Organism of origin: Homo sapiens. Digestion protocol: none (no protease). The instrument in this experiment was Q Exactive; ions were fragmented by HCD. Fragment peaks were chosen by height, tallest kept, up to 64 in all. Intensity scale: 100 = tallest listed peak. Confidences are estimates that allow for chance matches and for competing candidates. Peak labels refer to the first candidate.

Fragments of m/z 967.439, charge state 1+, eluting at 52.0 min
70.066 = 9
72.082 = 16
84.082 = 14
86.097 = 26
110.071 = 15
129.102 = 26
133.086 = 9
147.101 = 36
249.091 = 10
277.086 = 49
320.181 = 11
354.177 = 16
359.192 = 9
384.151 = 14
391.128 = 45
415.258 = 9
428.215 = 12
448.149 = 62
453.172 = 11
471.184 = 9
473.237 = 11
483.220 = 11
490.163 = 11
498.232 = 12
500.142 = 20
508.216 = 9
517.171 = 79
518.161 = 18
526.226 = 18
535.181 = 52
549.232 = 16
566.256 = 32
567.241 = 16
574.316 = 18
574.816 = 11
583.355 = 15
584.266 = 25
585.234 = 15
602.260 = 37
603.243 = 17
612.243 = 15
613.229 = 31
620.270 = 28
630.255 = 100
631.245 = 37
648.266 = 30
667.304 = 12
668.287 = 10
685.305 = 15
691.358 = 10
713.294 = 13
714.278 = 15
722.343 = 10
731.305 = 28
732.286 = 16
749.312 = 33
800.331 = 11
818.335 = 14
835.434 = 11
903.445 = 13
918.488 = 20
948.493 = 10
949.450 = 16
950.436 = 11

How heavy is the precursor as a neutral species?
That works out to 966.432 Da: (m/z − 1.00728) × 1.

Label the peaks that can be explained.
320.181: y3 +TSI | 691.358: y7 | 277.086: b2 +M[+15.9949]E | 391.128: b3 +N | 448.149: b4 +G | 535.181: b5 +S | 648.266: b6 +I | 749.312: b7 +T | 415.258: y4-H2O | 384.151: b4-CH4SO | 471.184: b5-CH4SO | 517.171: b5-H2O | 584.266: b6-CH4SO | 630.255: b6-H2O | 731.305: b7-H2O | 732.286: b7-NH3 | 818.335: b8-H2O | 249.091: a2 | 620.270: a6 | 903.445: p-CH4SO | 359.192: int GSIT | 86.097: Imm-L/I

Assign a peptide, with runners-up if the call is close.
M[+15.9949]ENGSITSI
Probability: 99%